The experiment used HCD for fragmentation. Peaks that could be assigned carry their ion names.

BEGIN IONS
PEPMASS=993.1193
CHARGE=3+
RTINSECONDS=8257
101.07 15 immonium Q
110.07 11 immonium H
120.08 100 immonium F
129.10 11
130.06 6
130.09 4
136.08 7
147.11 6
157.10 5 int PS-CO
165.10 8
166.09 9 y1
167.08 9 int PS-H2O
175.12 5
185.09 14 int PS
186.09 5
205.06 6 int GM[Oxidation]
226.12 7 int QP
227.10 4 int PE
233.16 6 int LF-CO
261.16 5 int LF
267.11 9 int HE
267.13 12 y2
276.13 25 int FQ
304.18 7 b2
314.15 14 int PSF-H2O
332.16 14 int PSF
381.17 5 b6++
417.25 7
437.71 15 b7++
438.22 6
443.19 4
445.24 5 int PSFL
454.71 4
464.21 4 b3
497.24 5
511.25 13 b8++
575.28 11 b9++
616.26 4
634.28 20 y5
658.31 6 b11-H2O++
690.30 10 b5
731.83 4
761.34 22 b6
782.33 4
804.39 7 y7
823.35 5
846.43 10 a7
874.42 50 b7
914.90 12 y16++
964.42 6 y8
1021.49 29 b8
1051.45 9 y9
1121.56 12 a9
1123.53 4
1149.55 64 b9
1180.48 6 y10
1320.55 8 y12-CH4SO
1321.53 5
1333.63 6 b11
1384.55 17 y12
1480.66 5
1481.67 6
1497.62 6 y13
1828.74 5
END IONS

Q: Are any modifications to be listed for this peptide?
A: Yes. Reportable: carbamidomethylation on C3, oxidation on M15 and carbamidomethylation on C18.

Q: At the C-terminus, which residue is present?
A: Phenylalanine, i.e. F.

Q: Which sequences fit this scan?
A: FRC[Carbamidomethyl]PEALFQPSFLGM[Oxidation]ESC[Carbamidomethyl]GIHETTF (confidence 0.99)

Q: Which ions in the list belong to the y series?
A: y1, y2, y5, y7, y8, y9, y10, y12, y13 and y16.